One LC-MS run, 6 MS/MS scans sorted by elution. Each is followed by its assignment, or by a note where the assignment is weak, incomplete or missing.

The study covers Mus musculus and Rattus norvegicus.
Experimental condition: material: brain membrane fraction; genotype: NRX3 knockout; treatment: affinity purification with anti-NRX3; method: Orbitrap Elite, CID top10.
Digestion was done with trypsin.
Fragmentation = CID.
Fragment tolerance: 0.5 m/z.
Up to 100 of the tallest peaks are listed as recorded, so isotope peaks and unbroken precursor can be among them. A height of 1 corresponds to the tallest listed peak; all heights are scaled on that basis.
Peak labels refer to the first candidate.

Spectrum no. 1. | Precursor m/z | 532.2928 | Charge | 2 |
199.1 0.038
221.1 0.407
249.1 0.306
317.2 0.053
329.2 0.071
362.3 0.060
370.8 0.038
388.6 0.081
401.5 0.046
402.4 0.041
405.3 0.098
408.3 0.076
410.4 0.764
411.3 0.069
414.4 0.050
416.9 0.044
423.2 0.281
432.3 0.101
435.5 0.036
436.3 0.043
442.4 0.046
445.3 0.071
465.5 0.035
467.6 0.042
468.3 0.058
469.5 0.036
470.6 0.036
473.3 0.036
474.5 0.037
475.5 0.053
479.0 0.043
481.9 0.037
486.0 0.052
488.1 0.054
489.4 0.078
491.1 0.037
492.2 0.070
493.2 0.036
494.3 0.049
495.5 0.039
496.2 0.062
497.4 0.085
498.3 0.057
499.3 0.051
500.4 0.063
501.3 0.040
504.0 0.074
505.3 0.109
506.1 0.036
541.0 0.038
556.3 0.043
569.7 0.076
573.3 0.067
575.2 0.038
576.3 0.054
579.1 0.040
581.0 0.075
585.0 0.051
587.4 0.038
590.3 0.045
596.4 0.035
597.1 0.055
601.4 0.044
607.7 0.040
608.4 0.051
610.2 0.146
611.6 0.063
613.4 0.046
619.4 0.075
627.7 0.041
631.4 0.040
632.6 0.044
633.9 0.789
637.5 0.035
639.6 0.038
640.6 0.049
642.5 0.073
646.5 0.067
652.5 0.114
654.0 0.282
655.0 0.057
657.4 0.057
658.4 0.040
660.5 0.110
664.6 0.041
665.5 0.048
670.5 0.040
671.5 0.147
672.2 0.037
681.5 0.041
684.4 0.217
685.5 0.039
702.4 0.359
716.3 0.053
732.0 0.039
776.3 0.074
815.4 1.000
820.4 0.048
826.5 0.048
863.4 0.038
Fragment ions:
* 221.1 = a2
* 249.1 = b2
* 317.2 = y3
* 362.3 = b3
* 445.3 = y4
* 491.1 = b4
* 573.3 = y5
* 619.4 = b5
* 684.4 = y6-H2O
* 685.5 = y6-H2O isotope
* 702.4 = y6
* 815.4 = y7
Peptide call: TFIT[Formyl]QQGIK
Probability correct: 90%

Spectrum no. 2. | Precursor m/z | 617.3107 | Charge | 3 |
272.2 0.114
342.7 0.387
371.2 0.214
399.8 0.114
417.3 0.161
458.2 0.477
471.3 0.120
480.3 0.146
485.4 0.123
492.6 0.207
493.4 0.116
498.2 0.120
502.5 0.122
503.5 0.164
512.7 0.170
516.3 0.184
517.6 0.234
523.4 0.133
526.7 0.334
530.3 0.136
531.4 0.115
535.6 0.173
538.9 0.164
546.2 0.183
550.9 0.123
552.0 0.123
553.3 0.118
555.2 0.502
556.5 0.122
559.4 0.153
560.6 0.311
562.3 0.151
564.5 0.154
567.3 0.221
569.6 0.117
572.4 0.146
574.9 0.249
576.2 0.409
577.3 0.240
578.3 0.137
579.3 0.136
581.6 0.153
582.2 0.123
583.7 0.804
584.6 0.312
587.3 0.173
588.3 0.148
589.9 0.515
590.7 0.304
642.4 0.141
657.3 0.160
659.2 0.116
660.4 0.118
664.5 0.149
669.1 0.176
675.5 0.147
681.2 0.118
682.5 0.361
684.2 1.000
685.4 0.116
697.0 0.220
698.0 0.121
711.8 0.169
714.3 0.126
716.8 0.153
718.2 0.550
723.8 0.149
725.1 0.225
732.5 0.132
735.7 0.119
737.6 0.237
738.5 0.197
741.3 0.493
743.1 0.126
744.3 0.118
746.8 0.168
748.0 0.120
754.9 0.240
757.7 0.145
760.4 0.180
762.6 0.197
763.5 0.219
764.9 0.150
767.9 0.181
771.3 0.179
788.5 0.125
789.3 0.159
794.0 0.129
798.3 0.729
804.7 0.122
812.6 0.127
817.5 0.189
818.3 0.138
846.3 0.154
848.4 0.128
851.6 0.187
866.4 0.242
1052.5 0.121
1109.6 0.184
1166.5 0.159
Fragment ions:
* 342.7 = y6(2+)
* 399.8 = y8(2+)
* 458.2 = y4
* 480.3 = b4
* 526.7 = b9(2+)
* 555.2 = b10(2+)
* 567.3 = b5
* 583.7 = b11(2+)
* 587.3 = y5
* 642.4 = y12(2+)
* 682.5 = b6
* 684.2 = y6
* 697.0 = b13(2+)
* 741.3 = y7
* 798.3 = y8
* 866.4 = b8
* 1052.5 = b9
* 1109.6 = b10
* 1166.5 = b11
Peptide call: RPLLSS[Formyl]PSWGGPEPEGR
Probability correct: 70%
Not ruled out: RPLLS[Formyl]SPSWGGPEPEGR - 15%

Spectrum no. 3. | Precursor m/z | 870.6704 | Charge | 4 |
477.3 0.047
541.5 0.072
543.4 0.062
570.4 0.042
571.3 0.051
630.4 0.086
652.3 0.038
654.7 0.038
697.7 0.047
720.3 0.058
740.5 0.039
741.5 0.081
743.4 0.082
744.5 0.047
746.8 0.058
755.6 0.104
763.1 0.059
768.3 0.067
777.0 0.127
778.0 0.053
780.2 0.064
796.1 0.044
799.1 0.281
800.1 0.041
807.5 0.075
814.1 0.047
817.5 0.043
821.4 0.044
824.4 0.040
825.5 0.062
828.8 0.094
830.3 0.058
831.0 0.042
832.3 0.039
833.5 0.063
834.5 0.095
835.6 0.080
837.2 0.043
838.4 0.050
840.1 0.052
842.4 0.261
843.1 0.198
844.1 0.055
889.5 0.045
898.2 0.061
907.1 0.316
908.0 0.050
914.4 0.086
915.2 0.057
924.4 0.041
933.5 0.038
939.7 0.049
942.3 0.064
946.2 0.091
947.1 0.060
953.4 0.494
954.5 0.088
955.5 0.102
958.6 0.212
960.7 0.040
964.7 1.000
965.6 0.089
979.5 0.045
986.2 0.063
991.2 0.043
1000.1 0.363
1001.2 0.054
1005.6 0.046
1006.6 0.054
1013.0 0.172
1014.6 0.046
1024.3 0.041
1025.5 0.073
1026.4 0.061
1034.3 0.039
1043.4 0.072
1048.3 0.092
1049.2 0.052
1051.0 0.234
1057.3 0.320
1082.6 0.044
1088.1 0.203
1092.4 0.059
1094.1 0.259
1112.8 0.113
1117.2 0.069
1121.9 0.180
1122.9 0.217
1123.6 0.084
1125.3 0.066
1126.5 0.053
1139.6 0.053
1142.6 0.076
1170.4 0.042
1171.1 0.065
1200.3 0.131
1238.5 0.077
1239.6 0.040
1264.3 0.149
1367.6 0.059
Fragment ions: none made
Peptide call: unknown

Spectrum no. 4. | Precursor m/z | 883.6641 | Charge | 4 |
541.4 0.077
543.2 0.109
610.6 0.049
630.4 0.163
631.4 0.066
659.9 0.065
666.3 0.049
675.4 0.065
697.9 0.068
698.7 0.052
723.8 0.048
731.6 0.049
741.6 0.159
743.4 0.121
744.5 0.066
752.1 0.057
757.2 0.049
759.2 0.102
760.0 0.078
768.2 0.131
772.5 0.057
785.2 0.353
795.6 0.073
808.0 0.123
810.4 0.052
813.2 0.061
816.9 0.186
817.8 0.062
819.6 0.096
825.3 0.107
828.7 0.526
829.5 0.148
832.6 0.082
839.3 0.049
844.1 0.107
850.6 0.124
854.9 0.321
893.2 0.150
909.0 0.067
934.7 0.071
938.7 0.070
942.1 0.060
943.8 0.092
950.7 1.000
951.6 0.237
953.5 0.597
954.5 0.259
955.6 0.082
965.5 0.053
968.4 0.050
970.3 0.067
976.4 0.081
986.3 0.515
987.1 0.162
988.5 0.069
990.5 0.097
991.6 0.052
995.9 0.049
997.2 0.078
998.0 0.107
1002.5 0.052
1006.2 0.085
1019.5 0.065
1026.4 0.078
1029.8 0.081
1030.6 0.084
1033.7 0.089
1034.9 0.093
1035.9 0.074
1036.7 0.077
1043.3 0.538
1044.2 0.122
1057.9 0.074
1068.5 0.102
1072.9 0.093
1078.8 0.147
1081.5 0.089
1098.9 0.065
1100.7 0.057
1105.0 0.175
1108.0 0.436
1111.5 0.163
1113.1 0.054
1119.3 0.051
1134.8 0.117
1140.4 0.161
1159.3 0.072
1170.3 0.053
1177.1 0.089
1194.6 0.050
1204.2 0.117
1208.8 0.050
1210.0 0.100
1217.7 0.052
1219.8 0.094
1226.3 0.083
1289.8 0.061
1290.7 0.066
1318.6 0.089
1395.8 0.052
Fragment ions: none made
Peptide call: not identified

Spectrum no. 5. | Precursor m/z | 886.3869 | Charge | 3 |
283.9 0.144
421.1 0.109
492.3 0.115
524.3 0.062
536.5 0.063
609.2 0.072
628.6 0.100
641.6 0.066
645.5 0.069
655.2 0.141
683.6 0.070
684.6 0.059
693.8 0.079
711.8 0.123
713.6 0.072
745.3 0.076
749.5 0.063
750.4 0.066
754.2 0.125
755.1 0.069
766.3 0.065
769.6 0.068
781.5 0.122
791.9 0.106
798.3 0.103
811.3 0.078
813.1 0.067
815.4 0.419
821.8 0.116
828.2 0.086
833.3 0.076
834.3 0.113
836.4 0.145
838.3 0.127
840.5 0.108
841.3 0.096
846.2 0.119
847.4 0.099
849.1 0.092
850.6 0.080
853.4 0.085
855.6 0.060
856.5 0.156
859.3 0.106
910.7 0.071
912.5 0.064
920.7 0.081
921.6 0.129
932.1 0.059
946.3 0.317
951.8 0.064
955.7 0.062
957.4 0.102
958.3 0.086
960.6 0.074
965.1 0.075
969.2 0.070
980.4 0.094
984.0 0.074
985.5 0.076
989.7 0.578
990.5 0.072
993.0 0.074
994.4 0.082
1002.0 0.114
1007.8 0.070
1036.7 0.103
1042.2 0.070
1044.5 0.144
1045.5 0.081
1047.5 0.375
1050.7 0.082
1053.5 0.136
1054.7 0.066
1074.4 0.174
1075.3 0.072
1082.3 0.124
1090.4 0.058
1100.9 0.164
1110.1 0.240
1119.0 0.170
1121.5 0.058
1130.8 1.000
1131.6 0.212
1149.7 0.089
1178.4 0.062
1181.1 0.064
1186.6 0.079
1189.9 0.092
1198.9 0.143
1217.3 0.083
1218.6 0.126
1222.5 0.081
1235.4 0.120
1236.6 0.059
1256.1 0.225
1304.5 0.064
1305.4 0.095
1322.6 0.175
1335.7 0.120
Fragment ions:
* 421.1 = y3
* 492.3 = y4
* 524.3 = y8(2+)
* 655.2 = y5
* 711.8 = b13(2+) or y12(2+)
* 815.4 = y6
* 834.3 = b7
* 856.5 = b16(2+)
* 912.5 = y16(2+)
* 946.3 = y7
* 1002.0 = b18(2+)
* 1036.7 = b9
* 1047.5 = y8
* 1110.1 = b20-H2O(2+)
* 1119.0 = b20(2+)
* 1130.8 = y20-H2O(2+)
* 1149.7 = b10
* 1178.4 = y9
* 1218.6 = y10-NH3 or b11-H2O
* 1235.4 = y10
* 1256.1 = b22(2+)
* 1322.6 = y11
* 1335.7 = b12
Peptide call: YTN[Deamidated]GHLFTTISVSGMTMC[Carbamidomethyl]YAC[Carbamidomethyl]NK
Probability correct: 90%

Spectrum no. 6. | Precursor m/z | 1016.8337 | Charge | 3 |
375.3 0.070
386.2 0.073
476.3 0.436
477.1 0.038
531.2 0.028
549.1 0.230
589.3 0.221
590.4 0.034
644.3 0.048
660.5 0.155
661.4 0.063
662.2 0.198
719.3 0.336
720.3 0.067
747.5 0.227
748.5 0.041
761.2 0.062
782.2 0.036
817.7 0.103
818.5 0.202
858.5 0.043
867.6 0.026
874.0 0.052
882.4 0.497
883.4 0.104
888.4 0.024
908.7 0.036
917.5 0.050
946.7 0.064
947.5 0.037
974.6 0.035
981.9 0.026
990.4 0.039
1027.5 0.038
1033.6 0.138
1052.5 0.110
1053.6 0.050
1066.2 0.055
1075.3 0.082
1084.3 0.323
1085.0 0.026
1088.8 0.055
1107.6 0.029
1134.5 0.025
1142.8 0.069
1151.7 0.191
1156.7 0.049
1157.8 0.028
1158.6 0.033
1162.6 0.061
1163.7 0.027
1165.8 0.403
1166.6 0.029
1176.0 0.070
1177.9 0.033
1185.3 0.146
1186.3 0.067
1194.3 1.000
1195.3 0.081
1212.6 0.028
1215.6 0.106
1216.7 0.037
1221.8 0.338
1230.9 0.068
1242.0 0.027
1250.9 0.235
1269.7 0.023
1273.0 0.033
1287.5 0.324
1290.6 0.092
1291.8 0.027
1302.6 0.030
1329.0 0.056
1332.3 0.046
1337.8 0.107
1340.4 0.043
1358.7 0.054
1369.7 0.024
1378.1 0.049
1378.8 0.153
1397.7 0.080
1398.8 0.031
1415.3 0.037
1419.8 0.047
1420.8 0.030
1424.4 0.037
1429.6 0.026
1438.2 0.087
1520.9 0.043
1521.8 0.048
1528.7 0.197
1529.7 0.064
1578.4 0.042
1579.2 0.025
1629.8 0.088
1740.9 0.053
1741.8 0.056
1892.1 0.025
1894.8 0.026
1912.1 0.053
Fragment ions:
* 375.3 = y3
* 386.2 = b3
* 476.3 = y4
* 477.1 = y4 isotope
* 531.2 = b4-H2O
* 549.1 = b4
* 589.3 = y5
* 590.4 = y5 isotope
* 644.3 = b5-H2O
* 660.5 = y6
* 661.4 = y6 isotope
* 662.2 = b5
* 719.3 = b6
* 720.3 = b6 isotope
* 747.5 = y7
* 748.5 = y7 isotope
* 817.7 = y15(2+)
* 818.5 = y8
* 874.0 = y16(2+)
* 882.4 = b7
* 883.4 = b7 isotope
* 917.5 = y17(2+)
* 946.7 = y9
* 947.5 = y9 isotope
* 1027.5 = y19(2+)
* 1033.6 = y10
* 1052.5 = b9
* 1053.6 = b9 isotope
* 1075.3 = y20-H2O(2+)
* 1084.3 = y20(2+)
* 1151.7 = b20(2+)
* 1162.6 = y11
* 1163.7 = y11 isotope
* 1165.8 = y21(2+)
* 1185.3 = y22-H2O(2+)
* 1194.3 = y22(2+)
* 1215.6 = b10
* 1216.7 = b10 isotope
* 1221.8 = b22-H2O(2+)
* 1250.9 = y23(2+)
* 1287.5 = b23(2+)
* 1290.6 = y12
* 1291.8 = y12 isotope
* 1302.6 = b11
* 1332.3 = y24(2+)
* 1337.8 = b24(2+)
* 1419.8 = y13
* 1420.8 = y13 isotope
* 1438.2 = b26(2+)
* 1520.9 = y14
* 1521.8 = y14 isotope
* 1528.7 = b13
* 1529.7 = b13 isotope
* 1629.8 = b14
Peptide call: C[Pyro-carbamidomethyl]LEYLGYLGYSILTEQESQASAITVTR
Probability correct: 70%